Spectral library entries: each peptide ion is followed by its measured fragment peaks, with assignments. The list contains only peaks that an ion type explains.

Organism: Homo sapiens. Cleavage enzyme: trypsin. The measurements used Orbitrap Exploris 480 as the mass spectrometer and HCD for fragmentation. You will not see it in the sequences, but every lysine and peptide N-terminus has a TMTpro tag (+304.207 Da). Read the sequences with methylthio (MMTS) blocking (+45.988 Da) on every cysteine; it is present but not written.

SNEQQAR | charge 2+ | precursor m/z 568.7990
112.087 14 imm R-NH3
158.092 27 y1-NH3
175.119 100 y1
229.130 19 y2-NH3
246.156 17 y2
374.215 10 y3
392.247 26 b1
502.274 31 y4
506.291 17 b2
635.333 25 b3
763.392 15 b4
Probability correct: 0.99

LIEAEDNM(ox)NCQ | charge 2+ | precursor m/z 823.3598
147.077 38 y1
201.087 12 EA internal
262.086 15 NM(ox) internal
279.047 7 y2-NH3
296.074 18 y2
305.214 28 whole tag
390.304 26 a1
418.299 100 b1
531.383 73 b2
632.430 11 a3
660.425 100 b3
731.462 60 b4
832.511 8 a5
860.505 24 b5
975.532 37 b6
1089.574 16 b7
Probability correct: 0.99